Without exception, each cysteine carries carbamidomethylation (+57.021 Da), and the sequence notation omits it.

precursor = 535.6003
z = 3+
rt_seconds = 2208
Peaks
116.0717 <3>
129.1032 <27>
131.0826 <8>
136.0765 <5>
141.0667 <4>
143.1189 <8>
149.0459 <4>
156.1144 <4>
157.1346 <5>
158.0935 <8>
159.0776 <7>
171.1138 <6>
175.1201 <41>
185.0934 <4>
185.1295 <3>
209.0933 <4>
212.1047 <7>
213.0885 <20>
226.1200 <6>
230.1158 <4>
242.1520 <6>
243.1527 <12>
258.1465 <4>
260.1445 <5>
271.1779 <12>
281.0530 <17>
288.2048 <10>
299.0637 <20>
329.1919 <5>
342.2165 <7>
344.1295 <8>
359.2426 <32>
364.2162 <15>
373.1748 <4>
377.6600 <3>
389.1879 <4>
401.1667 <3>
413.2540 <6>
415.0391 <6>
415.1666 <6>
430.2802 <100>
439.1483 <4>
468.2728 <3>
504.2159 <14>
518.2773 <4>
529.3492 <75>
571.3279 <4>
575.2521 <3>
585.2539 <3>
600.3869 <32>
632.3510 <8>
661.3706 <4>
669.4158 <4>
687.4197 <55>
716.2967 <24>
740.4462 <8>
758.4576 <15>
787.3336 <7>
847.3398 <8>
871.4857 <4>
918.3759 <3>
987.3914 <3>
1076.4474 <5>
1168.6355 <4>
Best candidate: MKEDPDMASAVAAIR (prob. 98%)
Mods: none; Theoretical neutral mass: 1603.7698 Da; Precursor error: +5.8 ppm; Explained intensity: 76%; Protein: Translation initiation factor eIF2B subunit alpha (EIF2B1, Q14232); Species: Homo sapiens; Neutral mass: 1603.779 Da; Stretches of unproven order: M1-K2, P5-D6
What each peak is: 175.1201: y1, 288.2048: y2, 359.2426: y3, 430.2802: y4, 529.3492: y5, 600.3869: y6, 687.4197: y7, 758.4576: y8, 260.1445: b2, 389.1879: b3, 504.2159: b4, 716.2967: b6, 847.3398: b7, 918.3759: b8, 1076.4474: b10, 158.0935: y1-NH3, 271.1779: y2-NH3, 342.2165: y3-NH3, 413.2540: y4-NH3, 740.4462: y8-H2O, 871.4857: y9-H2O, 415.1666: b7-H2O 2+, 987.3914: b9-H2O, 131.0826: int AS-CO, 141.0667: int AS-H2O, 143.1189: int AV-CO, 157.1346: int AI-CO, 159.0776: int AS, 171.1138: int AV, 185.0934: int DP-CO, 185.1295: int AI, 212.1047: int ASA-H2O, 213.0885: int DP, 230.1158: int ASA, 242.1520: int AVA, 258.1465: int KE, 344.1295: int PDM, 373.1748: int KED

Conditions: The sample comes from Homo sapiens. The data were collected using HCD fragmentation.